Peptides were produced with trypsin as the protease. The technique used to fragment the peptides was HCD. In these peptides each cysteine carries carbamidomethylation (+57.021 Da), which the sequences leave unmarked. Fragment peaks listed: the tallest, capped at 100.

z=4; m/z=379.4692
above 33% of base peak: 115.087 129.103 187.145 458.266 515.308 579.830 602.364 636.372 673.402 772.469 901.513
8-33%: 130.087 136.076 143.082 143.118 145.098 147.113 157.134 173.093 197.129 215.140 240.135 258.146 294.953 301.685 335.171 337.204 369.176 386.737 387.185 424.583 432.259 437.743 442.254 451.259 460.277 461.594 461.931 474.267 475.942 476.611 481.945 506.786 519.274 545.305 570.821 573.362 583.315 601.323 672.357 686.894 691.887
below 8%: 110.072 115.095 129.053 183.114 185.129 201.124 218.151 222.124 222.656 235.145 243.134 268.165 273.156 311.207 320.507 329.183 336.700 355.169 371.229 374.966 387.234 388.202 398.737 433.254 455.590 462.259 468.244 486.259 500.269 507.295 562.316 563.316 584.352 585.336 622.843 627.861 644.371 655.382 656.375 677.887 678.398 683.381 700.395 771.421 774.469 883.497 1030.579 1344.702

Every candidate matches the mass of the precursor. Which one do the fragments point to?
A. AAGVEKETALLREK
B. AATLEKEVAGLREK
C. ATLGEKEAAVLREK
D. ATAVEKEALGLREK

B
Tally of matched b and y ions: 6 for A, 19 for B, 5 for C and 9 for D.

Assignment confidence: 0.99
Ions assigned:
y5 602.364
internal TL-CO 187.145
y6 673.402
y10++ 579.830
y12+++ 458.266
a2 115.087
y11++ 636.372
y9++ 515.308
y8 901.513
y1-H2O 129.103
y7 772.469
b2 143.082
y10-H2O++ 570.821
internal TL 215.140
y6++ 337.204
y11+++ 424.583
internal AT-CO 145.098
y5++ 301.685
y13+++ 481.945
y12++ 686.894
y2-H2O 258.146
internal TL-H2O 197.129
y8-H2O++ 442.254
y1 147.113
internal AT 173.093
y7++ 386.737
y8++ 451.259
y3 432.259
y1-NH3 130.087
y8-H2O 883.497
b5 486.259
y5-NH3 585.336
y5-H2O 584.352
precursor-H2O++++ 374.966
y11-NH3++ 627.861
internal LE 243.134
y6-NH3 656.375
internal LEK 371.229
y12-H2O++ 677.887
b5-H2O 468.244